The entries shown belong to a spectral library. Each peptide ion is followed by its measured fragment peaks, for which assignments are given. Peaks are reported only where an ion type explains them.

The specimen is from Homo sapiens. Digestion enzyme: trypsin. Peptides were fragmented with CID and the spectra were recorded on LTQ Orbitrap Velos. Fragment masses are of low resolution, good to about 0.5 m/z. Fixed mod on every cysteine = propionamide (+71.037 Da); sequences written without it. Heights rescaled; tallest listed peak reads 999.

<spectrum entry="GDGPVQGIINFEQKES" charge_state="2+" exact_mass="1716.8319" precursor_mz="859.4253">
<mz>363.3 491.4 537.3 554.4 620.3 706.4 724.4 750.4 767.4 773.8 807.3 819.6 837.5 881.5 882.6 994.5 1107.6 1146.7 1164.7 1165.8 1210.6 1227.7 1292.8 1338.6 1355.7 1356.8</mz>
<intensity>128 140 85 159 164 194 306 95 275 464 999 96 343 353 129 416 93 88 557 340 106 133 180 106 220 85</intensity>
<annotation>"y3" "y4" "b6-NH3" "b6 or y9²⁺" "y5" "b8-H2O" "b8" "y6-NH3" "y6" "y14²⁺" "b15²⁺" "b9-H2O" "b9" "y7" "y7 13C" "y8" "y9" "y10-H2O" "y10" "y10 13C" "b12-NH3" "b12" "y11" "b13-NH3" "b13" "b13 13C"</annotation>
</spectrum>
Conf.: confident, 99%

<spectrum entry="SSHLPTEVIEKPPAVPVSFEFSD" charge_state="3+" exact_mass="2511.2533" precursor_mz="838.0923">
<mz>312.1 368.1 425.3 611.4 644.4 716.1 731.3 744.1 765.0 793.6 891.9 927.4 928.5 935.4 964.6 965.5 1026.7 1027.7 1044.5 1073.3 1093.6 1094.7 1146.6</mz>
<intensity>22 101 81 100 24 130 29 78 102 999 333 337 169 101 66 25 56 34 30 188 147 86 42</intensity>
<annotation>"b3" "y3" "b4" "b11²⁺" "y5" "b20³⁺" "y6" "b14²⁺" "b21³⁺" "b15²⁺" "b17²⁺" "y8" "y8 13C" "b18²⁺" "b9" "b9 13C" "y9" "y9 13C" "y19²⁺" "b20²⁺" "b10" "b10 13C" "b21²⁺"</annotation>
</spectrum>
Conf.: confident, 99%

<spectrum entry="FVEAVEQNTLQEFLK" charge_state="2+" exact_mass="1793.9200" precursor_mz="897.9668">
<mz>536.5 546.4 647.6 675.5 710.8 775.1 777.7 803.5 889.1 990.7 992.9 994.0 1018.6 1121.0 1249.9 1250.9 1259.8 1260.9</mz>
<intensity>732 326 475 903 608 513 711 408 360 360 732 330 351 600 999 665 490 406</intensity>
<annotation>"y4" "b5" "a6 or y5-NH3" "b6" "y12²⁺" "y13²⁺" "y6" "b7" "prec-H2O²⁺" "a9" "y8" "y8 13C" "b9" "y9" "y10" "y10 13C" "b11" "b11 13C"</annotation>
</spectrum>
Conf.: confident, 98%

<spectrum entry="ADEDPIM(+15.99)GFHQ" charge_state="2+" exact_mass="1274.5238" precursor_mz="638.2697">
<mz>284.1 316.2 413.3 423.4 431.2 480.7 488.3 545.3 603.0 629.4 788.5 789.5 845.6 846.5 960.6 961.7 992.5 993.5</mz>
<intensity>249 129 98 317 601 78 400 101 206 635 278 74 999 399 276 78 170 74</intensity>
<annotation>"y2" "b3" "b4-H2O or y3-H2O" "y7²⁺" "b4 or y3" "y8²⁺" "y4" "y9²⁺" "y10²⁺" "prec-H2O²⁺" "b7" "b7 13C" "y7" "y7 13C" "y8" "y8 13C" "b9" "b9 13C"</annotation>
</spectrum>
Conf.: confident, 98%

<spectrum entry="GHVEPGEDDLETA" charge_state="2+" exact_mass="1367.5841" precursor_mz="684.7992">
<mz>423.2 433.1 525.3 590.0 640.5 675.7 946.5 947.5 1178.5 1179.7</mz>
<intensity>214 82 123 205 868 999 278 66 326 124</intensity>
<annotation>"b4" "y4" "b10²⁺" "b11²⁺" "b12²⁺" "prec-H2O²⁺" "y9" "y9 13C" "b11" "b11 13C"</annotation>
</spectrum>
Conf.: confident, 99%